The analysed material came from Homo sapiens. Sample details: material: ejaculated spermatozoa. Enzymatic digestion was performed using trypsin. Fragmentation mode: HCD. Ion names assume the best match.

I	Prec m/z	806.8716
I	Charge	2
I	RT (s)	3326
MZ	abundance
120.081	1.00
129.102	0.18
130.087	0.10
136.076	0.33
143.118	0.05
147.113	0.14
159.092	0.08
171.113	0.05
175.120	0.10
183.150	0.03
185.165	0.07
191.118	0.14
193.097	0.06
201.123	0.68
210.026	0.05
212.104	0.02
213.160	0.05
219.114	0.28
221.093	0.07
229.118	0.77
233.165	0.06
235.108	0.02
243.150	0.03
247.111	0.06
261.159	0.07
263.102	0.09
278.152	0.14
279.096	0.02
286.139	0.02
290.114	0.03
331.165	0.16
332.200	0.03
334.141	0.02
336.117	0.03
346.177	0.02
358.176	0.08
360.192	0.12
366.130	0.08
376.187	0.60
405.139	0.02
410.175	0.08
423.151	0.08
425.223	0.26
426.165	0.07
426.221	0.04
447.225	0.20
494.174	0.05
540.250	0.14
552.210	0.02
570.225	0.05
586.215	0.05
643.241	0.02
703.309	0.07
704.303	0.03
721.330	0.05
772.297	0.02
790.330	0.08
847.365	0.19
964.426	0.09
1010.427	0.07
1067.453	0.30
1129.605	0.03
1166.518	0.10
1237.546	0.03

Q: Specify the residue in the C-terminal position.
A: Lysine [K].

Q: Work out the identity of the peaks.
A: {"147.113": "y1 +K", "278.152": "y2 +M", "425.223": "y3 +F", "540.250": "y4 +D", "703.309": "y5 +Y", "847.365": "y7 +GS", "1010.427": "y8 +Y", "1067.453": "y9 +G", "1166.518": "y10 +V", "1237.546": "y11 +A", "229.118": "b2 +DL", "376.187": "b3 +F", "447.225": "b4 +A", "129.102": "y1-H2O", "130.087": "y1-NH3", "358.176": "b3-H2O", "201.123": "a2", "143.118": "internal AV-CO", "171.113": "internal AV", "191.118": "internal FA-CO", "193.097": "internal GY-CO", "219.114": "internal FA", "221.093": "internal GY", "233.165": "internal LF-CO", "235.108": "internal DF-CO", "261.159": "internal LF", "263.102": "internal DF", "279.096": "internal YD", "366.130": "internal SYD", "423.151": "internal GSYD", "426.165": "internal YDF", "120.081": "immonium F", "136.076": "immonium Y"}

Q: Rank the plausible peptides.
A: DLFAVGYGSYDFMK
Confidence: 99%

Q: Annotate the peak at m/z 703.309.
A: At m/z 703.309 the ion is y5, which denotes the last 5 residues (YDFMK), charge 1+.